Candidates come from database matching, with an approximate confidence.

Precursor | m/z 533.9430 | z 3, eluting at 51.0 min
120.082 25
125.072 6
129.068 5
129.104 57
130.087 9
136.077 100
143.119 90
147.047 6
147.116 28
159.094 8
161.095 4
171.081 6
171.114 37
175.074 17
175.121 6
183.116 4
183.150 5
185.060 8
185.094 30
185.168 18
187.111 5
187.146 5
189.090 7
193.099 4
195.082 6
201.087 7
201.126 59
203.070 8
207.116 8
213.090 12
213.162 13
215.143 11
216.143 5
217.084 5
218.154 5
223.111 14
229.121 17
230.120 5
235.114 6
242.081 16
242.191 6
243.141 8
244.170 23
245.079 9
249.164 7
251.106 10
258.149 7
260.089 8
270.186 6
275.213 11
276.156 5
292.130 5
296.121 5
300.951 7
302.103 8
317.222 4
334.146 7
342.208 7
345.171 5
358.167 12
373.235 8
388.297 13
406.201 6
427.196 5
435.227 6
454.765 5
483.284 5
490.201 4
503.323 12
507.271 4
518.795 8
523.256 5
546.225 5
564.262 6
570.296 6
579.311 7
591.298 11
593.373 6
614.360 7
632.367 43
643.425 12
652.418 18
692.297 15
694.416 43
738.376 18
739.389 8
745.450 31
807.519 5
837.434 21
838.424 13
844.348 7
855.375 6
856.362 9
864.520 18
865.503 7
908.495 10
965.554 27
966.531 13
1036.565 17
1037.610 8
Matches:
1. DPTSYAGYIEDLKK, 0.99
Modifications: none; Molecular formula: C72H110N16O25; Monoisotopic mass: 1598.7828 Da; Mass error: +15.2 ppm; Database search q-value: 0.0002; Observed mass: 1598.807 Da; Peptide ends: one end was not made by the enzyme; Residues the ladder does not order: D1-P2, T3-Y5
Fragment assignments: 147.12 -> y1, 275.21 -> y2, 388.30 -> y3, 503.32 -> y4, 632.37 -> y5, 745.45 -> y6, 373.24 -> y6++, 454.77 -> y7++, 965.55 -> y8, 1036.57 -> y9, 518.80 -> y9++, 213.09 -> b2, 692.30 -> b7, 855.38 -> b8, 129.10 -> y1-H2O, 130.09 -> y1-NH3, 614.36 -> y5-H2O, 195.08 -> b2-H2O, 546.23 -> b5-H2O, 185.09 -> a2, 358.17 -> internal IED, 406.20 -> internal YIE, 136.08 -> imm Y

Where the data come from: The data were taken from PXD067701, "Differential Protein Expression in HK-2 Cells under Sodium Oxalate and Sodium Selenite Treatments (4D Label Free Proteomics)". The biological material was derived from Homo sapiens. Cleaved with trypsin. Spectra were recorded on Q Exactive using HCD fragmentation.